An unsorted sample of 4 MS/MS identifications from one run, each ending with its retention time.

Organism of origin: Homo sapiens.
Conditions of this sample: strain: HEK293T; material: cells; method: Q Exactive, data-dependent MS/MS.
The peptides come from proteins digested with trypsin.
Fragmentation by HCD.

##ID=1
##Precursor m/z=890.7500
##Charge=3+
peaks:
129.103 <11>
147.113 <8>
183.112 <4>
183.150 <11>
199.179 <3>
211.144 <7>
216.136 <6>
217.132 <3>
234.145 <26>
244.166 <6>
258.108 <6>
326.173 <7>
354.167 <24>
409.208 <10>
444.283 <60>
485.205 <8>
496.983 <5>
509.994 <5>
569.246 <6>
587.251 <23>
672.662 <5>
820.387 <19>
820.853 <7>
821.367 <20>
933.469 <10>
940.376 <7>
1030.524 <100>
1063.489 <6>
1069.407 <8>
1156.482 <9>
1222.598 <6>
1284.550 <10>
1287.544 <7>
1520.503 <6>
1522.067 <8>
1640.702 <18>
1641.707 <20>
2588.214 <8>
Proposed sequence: (pyro)-QEIMC(cam)TGHESKQEVPIC(cam)TDPISK
Probability correct: 99%
Interpreted peaks:
- 147.113: y1+
- 234.145: y2+
- 444.283: y4+
- 820.387: y7+
- 933.469: y8+
- 1030.524: y9+
- 354.167: b3+
- 485.205: b4+
- 940.376: b8+
- 1069.407: b9+
- 1284.550: b11+
- 1640.702: b14+
- 820.853: b14++
- 129.103: y1-H2O+
- 216.136: y2-H2O+
- 326.173: a3+
- 183.150: PI-CO internal
- 211.144: PI internal
- 258.108: QE internal
- 587.251: PIC(cam)TD internal
- 1641.707: b14+ iso1
Eluted at 132.7 min

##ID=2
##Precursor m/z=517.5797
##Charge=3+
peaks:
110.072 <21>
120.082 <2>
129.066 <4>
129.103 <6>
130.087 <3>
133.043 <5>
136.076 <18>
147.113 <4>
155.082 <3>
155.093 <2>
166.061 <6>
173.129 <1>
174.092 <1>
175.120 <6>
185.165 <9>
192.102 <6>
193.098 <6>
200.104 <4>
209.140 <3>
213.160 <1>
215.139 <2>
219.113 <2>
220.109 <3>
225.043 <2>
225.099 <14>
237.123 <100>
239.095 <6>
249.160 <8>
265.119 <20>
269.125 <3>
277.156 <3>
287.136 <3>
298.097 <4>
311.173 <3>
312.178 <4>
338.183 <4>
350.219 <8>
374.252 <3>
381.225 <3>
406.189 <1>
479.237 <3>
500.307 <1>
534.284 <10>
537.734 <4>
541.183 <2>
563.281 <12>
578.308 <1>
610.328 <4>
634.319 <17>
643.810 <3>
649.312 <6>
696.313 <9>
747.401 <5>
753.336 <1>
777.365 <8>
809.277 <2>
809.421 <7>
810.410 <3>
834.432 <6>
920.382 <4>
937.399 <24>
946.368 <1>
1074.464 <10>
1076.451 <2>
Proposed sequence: TYIVHC(cam)QDC(cam)ARK
Probability correct: 99%
Interpreted peaks:
- 147.113: y1+
- 374.252: y3+
- 534.284: y4+
- 649.312: y5+
- 777.365: y6+
- 937.399: y7+
- 1074.464: y8+
- 537.734: y8++
- 643.810: y10++
- 265.119: b2+
- 129.103: y1-H2O+
- 130.087: y1-NH3+
- 920.382: y7-NH3+
- 237.123: a2+
- 185.165: IV-CO internal
- 213.160: IV internal
- 249.160: YI-CO internal
- 277.156: YI internal
- 298.097: HC(cam) internal
- 350.219: IVH internal
- 541.183: HC(cam)QD internal
- 110.072: Imm-H
- 133.043: Imm-C(cam)
- 136.076: Imm-Y
Eluted at 38.4 min

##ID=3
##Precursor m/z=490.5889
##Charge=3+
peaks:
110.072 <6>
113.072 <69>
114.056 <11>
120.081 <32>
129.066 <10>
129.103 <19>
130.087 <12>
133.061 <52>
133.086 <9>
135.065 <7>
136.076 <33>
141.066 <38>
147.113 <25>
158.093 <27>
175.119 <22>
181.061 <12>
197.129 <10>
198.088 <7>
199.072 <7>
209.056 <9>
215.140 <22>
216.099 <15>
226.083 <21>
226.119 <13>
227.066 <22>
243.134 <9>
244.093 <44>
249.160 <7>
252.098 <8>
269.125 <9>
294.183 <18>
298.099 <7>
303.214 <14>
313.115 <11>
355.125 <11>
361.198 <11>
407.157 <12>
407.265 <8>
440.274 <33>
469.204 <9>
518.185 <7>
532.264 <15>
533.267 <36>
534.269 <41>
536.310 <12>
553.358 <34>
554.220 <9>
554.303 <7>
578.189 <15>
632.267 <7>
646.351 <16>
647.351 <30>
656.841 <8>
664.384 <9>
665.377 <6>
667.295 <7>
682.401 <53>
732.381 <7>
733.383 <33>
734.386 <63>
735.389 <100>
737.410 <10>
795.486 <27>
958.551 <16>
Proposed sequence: (carb)-PQNEYIELHRK
Probability correct: 99%
Interpreted peaks:
- 147.113: y1+
- 303.214: y2+
- 440.274: y3+
- 553.358: y4+
- 682.401: y5+
- 795.486: y6+
- 958.551: y7+
- 141.066: b1+
- 269.125: b2+
- 129.103: y1-H2O+
- 130.087: y1-NH3+
- 664.384: y5-H2O+
- 665.377: y5-NH3+
- 656.841: y10-NH3++
- 252.098: b2-NH3+
- 113.072: a1+
- 407.157: NEY internal
- 110.072: Imm-H
- 136.076: Imm-Y
Eluted at 87.5 min

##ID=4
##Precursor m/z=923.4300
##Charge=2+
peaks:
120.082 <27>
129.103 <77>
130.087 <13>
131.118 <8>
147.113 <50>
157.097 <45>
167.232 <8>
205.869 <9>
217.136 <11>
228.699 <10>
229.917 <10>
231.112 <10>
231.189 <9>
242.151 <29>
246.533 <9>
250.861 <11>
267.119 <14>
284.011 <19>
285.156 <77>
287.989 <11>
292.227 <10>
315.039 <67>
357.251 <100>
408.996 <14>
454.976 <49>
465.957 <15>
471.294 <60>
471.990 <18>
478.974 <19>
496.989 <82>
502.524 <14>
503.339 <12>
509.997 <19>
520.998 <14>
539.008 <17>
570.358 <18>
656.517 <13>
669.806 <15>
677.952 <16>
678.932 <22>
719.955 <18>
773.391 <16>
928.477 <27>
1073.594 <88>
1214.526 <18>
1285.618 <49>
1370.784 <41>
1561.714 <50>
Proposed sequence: (carb)-IQFENNEDQDVNPLK
Probability correct: 90%
Interpreted peaks:
- 147.113: y1+
- 357.251: y3+
- 471.294: y4+
- 570.358: y5+
- 928.477: y8+
- 1285.618: y11+
- 1561.714: y13+
- 157.097: b1+
- 285.156: b2+
- 130.087: y1-NH3+
- 129.103: a1+
- 120.082: Imm-F
Eluted at 160.4 min